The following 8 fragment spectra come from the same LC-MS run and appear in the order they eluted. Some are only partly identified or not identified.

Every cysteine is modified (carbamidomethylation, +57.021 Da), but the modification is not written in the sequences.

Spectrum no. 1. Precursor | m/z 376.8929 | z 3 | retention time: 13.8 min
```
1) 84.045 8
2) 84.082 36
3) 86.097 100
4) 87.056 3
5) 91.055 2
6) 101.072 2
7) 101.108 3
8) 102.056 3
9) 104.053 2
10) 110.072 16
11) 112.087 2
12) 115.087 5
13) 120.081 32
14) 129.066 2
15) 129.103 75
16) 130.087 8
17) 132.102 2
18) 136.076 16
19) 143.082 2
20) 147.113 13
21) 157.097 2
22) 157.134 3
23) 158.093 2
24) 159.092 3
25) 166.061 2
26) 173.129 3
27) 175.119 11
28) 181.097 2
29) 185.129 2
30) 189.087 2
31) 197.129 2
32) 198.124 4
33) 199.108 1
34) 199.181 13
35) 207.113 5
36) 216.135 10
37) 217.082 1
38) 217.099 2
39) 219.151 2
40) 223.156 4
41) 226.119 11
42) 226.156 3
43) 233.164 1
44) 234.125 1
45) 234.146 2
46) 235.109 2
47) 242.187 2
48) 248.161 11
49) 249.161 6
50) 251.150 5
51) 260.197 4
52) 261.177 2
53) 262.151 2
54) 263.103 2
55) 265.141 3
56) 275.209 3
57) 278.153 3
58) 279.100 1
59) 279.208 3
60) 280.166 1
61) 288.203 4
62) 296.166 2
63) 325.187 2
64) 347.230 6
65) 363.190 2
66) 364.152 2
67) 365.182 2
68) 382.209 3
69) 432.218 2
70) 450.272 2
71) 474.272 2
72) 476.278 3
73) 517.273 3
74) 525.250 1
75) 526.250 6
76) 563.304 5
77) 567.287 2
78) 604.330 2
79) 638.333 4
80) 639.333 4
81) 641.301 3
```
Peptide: LKPQVSESKL [75%]
Neutral mass: 1127.657 Da
Peak identities:
E-H2O immonium	84.045
K-NH3 immonium	84.082
L/I immonium	86.097
Q immonium	101.072
K immonium	101.108
E immonium	102.056
y1	132.102
b2	242.187
y2	260.197
PQV internal	325.187
y3	347.230
b4-NH3	450.272
y4	476.278
y5	563.304

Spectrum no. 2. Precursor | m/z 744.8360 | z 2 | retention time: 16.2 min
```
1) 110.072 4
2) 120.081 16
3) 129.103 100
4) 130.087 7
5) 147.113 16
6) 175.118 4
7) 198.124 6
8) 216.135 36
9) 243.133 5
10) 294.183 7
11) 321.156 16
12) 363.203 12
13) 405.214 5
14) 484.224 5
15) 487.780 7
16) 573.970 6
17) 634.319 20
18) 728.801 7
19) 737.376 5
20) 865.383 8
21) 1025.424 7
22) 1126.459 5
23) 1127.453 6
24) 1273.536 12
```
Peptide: no confident match
Neutral mass: 1487.657 Da

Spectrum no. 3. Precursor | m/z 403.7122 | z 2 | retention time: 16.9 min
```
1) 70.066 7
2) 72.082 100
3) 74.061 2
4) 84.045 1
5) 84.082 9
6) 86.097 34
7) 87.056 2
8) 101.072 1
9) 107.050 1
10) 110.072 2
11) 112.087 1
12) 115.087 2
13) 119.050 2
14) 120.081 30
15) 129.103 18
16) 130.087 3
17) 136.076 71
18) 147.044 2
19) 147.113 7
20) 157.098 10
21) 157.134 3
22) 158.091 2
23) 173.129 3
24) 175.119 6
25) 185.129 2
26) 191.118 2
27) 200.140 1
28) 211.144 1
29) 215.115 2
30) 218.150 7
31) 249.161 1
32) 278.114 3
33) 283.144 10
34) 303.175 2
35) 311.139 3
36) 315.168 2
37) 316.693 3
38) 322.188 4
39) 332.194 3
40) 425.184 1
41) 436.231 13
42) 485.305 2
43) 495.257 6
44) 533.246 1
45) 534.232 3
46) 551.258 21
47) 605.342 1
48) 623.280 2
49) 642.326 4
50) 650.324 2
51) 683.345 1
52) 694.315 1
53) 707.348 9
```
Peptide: unassigned
Neutral mass: 805.410 Da

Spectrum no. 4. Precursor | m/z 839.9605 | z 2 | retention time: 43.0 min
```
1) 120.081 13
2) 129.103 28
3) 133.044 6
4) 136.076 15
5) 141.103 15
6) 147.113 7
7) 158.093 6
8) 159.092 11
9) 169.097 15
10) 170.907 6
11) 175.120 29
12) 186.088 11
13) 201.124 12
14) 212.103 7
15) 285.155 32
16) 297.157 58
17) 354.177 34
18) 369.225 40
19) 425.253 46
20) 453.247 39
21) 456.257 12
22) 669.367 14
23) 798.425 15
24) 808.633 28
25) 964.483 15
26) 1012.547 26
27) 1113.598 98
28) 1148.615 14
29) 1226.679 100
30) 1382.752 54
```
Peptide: not identified
Neutral mass: 1677.906 Da

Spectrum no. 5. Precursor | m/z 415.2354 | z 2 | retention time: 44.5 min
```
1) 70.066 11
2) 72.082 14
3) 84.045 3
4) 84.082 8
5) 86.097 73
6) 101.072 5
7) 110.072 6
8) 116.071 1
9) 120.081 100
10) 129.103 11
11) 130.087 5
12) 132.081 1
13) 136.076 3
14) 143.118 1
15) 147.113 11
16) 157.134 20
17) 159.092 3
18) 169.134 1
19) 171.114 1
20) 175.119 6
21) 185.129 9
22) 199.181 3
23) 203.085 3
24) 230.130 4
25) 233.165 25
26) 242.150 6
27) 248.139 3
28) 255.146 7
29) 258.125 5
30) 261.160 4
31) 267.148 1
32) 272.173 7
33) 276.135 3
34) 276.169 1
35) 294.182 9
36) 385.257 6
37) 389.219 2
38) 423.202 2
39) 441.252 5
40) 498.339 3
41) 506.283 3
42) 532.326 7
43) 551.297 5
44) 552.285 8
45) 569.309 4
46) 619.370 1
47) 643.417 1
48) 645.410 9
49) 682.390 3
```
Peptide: GIAFFFK [40%]
Neutral mass: 828.456 Da
Peak identities:
K-NH3 immonium	84.082
L/I immonium	86.097
F immonium	120.081
y1-H2O	129.103
y1-NH3	130.087
a2	143.118
y1	147.113
IA-CO internal	157.134
b2	171.114
IA internal	185.129
b3	242.150
y2-H2O	276.169
y2	294.182
b4	389.219
y3	441.252

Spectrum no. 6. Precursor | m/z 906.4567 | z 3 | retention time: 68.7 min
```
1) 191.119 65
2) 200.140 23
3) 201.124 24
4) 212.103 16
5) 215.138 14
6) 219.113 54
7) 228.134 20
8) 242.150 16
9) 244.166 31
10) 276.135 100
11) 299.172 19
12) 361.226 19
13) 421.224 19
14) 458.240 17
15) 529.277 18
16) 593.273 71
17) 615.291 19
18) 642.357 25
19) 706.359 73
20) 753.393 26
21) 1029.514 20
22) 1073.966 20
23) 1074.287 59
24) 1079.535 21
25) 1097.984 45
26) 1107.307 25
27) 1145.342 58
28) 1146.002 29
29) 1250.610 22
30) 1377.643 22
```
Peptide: FAGLSLMQLHELLEDDAQLGDM(ox)VR [90%]
Mods: oxidation on M22; Chemical formula: C117H189N31O39S2; Calculated monoisotopic mass: 2716.3200 Da; Protein: Vacuolar protein sorting-associated protein 37B (Vps37b, Q8R0J7); Neutral mass: 2716.348 Da
Peak identities:
a2	191.119
LS internal	201.124
b2	219.113
QL internal	242.150
b3	276.135
QLG internal	299.172
y3	421.224
b5-H2O	458.240
y5-CH4SO	529.277
y5	593.273
y6-CH4SO	642.357
y6	706.359
y12	1377.643

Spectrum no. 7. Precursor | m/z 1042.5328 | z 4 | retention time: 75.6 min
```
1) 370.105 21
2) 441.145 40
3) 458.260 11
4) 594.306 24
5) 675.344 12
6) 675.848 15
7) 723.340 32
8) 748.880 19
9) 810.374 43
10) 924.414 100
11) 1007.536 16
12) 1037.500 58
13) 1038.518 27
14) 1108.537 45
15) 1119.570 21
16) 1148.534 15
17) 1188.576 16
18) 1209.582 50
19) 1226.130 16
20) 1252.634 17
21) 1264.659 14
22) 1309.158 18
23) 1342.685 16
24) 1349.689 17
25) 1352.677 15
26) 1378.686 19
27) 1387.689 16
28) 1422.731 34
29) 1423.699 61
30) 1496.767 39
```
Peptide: no peptide assigned
Neutral mass: 4166.102 Da
A peptide near this m/z would explain some peaks: AALPSHVVTMLDNFPTNLHPMSQLSAAITALNSESNFAR/4 at m/z 1042.28, with y6 723.340, y7 810.374, y8 924.414, b10 1007.536, y9 1037.500, y10 1108.537, y11 1209.582, b13 1349.689

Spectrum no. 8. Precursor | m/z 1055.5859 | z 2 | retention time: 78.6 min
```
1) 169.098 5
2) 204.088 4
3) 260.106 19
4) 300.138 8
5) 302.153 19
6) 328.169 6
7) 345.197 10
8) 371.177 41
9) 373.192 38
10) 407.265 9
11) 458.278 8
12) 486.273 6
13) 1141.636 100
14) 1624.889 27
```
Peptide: IGMAIPAMAIPPVIMNTLEK [60%]
Neutral mass: 2109.157 Da
Peak identities:
PA internal	169.098
GMA internal	260.106
PAM internal	300.138
b3	302.153
a4	345.197
PAMA internal	371.177
b4	373.192
IPPV internal	407.265
b5	486.273
y10	1141.636
y15	1624.889

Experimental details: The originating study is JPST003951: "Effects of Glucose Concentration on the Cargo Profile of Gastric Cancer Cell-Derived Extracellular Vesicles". The sample material stems from Mus musculus. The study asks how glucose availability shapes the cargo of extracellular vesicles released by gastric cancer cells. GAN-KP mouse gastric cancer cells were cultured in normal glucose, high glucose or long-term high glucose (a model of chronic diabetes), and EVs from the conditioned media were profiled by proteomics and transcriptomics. Conditions of this sample: strain: GAN-KP gastric cancer cells; material: extracellular vesicles from conditioned medium. For digestion, trypsin was used. Instrument = Q Exactive.